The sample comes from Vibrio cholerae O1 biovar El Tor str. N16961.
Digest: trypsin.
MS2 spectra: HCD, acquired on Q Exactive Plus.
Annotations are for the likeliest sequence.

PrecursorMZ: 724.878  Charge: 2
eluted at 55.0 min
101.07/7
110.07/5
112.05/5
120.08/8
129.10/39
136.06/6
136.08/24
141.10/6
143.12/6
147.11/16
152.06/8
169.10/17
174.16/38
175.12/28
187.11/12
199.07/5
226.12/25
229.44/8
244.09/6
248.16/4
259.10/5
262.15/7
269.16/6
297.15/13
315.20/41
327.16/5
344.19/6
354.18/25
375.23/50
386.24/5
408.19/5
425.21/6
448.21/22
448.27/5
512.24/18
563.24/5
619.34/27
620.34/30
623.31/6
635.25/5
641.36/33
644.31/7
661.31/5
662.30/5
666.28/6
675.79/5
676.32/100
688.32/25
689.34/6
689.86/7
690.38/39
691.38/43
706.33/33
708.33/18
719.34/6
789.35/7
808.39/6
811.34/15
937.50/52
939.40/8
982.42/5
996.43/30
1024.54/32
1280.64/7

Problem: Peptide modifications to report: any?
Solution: No reportable modification.

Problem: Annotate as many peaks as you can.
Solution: [(147.11, "y1 +K"), (315.20, "y3 +PA"), (386.24, "y4 +A"), (641.36, "y7 +PAS"), (937.50, "y10 +PQA"), (1024.54, "y11 +S"), (1280.64, "y14 +GAQ"), (169.10, "b2 +AP"), (226.12, "b3 +G"), (297.15, "b4 +A"), (425.21, "b5 +Q"), (512.24, "b6 +S"), (808.39, "b9 +PQA"), (129.10, "y1-H2O"), (408.19, "b5-NH3"), (719.34, "b8-H2O"), (141.10, "a2"), (269.16, "a4"), (327.16, "internal APAS"), (354.18, "internal PGAQ"), (101.07, "imm(Q)")]

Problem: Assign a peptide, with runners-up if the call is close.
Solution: APGAQSPQAPASAPAK
P(correct): 99%

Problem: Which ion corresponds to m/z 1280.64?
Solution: m/z: 1280.64 | Ion: y14 | Description: the last 14 residues (GAQSPQAPASAPAK), charge 1+

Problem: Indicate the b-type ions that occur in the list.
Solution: b2, b3, b4, b5, b6 and b9.

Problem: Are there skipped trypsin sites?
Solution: Count: 0.